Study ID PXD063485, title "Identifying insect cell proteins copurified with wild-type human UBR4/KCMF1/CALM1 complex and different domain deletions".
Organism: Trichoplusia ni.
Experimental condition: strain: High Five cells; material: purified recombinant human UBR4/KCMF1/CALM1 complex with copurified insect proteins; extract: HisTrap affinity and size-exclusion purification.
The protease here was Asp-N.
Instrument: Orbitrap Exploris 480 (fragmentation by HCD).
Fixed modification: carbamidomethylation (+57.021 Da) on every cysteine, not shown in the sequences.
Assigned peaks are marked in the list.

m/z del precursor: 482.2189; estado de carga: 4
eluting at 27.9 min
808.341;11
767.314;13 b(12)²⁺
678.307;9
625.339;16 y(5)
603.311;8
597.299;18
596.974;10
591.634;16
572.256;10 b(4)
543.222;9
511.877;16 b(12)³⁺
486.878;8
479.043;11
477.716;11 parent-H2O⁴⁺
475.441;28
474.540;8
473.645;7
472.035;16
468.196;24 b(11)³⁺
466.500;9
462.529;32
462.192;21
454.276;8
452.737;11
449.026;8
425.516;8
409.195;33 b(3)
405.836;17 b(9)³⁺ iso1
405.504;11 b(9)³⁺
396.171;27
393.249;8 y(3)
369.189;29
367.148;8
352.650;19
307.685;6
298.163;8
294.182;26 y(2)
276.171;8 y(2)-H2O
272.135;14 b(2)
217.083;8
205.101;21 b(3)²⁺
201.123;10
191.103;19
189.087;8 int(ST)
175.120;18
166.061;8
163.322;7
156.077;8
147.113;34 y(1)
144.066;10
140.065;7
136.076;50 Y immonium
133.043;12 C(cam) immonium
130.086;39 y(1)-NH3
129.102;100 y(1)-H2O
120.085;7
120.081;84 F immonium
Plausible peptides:
1. DRHYCGKCHSTMVFK (confidence 99%)
PTMs: only the fixed ones; Formula: C81H124N26O23S3; Monoisotopic mass: 1924.8495 Da; Error: -1.5 ppm; Bonds covered: 9 of 14; Order not fixed by the main ion series: D1-R2, C5-H9